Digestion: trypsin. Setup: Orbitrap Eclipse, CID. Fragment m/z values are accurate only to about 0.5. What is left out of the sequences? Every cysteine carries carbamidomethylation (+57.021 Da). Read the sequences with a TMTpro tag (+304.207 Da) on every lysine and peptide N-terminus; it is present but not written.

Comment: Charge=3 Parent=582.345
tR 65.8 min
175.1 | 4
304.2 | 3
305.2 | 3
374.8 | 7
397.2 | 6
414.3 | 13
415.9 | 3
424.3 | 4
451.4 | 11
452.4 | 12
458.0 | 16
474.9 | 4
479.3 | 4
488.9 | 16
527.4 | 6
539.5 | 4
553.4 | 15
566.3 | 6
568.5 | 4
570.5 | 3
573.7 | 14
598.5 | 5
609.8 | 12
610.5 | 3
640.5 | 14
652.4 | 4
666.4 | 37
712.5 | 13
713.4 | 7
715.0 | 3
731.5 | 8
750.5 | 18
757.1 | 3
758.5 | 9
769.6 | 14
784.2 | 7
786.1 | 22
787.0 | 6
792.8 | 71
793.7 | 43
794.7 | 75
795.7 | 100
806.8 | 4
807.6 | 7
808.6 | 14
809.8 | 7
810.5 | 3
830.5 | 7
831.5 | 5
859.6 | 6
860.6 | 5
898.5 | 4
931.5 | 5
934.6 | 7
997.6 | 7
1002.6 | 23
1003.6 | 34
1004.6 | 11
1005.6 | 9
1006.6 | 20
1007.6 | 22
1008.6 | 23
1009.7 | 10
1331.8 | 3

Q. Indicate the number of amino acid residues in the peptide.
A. It has 13 residues.

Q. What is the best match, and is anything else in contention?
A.
- SSIRVEEIIPAAR 99%

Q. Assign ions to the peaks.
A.
b9(2+)	666.4
b12(2+)	786.1
b11(2+)	750.5
b6(2+)	488.9
b7(2+)	553.4
y7	769.6
y6	640.5
y4	414.3
b8(2+)	609.8
y12(3+)	452.4
a2	451.4
b4-NH3	731.5
b5-NH3	830.5
b4(2+)	374.8
y9	997.6
y5	527.4
y4-NH3	397.2
b5-NH3 M+1	831.5
b2	479.3
y8	898.5
b5(2+)	424.3
y1	175.1
y10-H2O(2+)	568.5
b9	1331.8
b10(2+)	715.0